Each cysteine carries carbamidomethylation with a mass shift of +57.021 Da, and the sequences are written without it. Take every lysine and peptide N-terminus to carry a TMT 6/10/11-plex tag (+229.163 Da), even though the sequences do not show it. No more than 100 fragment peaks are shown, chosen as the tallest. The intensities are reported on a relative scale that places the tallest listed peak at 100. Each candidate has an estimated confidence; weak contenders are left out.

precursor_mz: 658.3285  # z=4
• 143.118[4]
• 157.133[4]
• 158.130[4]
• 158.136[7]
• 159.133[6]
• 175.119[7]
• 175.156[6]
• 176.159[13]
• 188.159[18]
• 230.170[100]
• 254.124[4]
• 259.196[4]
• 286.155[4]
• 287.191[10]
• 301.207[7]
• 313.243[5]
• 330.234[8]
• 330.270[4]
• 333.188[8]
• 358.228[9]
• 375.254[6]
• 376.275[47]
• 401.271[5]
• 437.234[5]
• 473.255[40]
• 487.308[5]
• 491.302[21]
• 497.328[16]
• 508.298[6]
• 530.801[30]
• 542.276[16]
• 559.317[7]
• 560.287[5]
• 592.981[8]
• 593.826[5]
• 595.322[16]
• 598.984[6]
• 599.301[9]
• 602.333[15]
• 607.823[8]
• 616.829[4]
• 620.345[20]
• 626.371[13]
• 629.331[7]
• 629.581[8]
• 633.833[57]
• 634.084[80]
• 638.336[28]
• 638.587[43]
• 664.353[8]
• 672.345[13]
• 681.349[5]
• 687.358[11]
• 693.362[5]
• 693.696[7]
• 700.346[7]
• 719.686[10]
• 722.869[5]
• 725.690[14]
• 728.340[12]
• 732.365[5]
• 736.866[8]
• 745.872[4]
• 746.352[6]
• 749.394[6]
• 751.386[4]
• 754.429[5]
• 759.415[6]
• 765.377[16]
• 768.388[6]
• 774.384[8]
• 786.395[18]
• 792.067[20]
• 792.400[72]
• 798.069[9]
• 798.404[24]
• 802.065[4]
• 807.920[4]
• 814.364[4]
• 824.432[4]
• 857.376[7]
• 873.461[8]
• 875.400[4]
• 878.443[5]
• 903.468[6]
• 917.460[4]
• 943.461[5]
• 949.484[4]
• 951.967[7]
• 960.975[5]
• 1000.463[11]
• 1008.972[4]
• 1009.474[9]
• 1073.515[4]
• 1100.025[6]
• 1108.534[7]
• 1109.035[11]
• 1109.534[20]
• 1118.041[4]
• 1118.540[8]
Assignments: 376.275 is y1, 491.302 is y2, 620.345 is y3, 530.801 is y7++, 595.322 is y8++, 559.317 is y10+++, 602.333 is y11+++, 664.353 is y13+++, 287.191 is b1, 358.228 is b2, 473.255 is b3, 814.364 is b11++, 759.415 is y4-NH3, 873.461 is y5-NH3, 437.234 is y5-NH3++, 542.276 is b4-H3PO4, 599.301 is b5-H3PO4, 728.340 is b6-H3PO4, 857.376 is b7-H3PO4, 607.823 is b8-H3PO4++, 672.345 is b9-H3PO4++, 736.866 is b10-H3PO4++, 765.377 is b11-H3PO4++, 259.196 is a1, 330.234 is a2, 633.833 is precursor-H3PO4++++, 230.170 is tag ion, 634.084 is precursor-H3PO4++++ isotope
Rank 1: GADS[+79.9663]GEEKEEGINREDK, secure, 99%
Modified residues: phosphorylation on S4
Mass error: +0.3 ppm
Explained intensity: 47%
From protein: Protein PBDC1 (PBDC1, Q9BVG4)
Location: 194-210
Species: Homo sapiens
Neutral mass: 2629.285 Da
Order not shown by the fragments: G5-E6, K8-E9, I12-R14

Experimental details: Sample: Homo sapiens. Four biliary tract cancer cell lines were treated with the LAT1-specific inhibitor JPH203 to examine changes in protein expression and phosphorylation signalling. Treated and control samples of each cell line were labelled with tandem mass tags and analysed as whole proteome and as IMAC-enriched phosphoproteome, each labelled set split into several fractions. Conditions of this sample: strain: KKU-213; material: biliary tract cancer cells; extract: IMAC phosphopeptide enrichment. Cleaved with trypsin. Mass spectrometer: Q Exactive.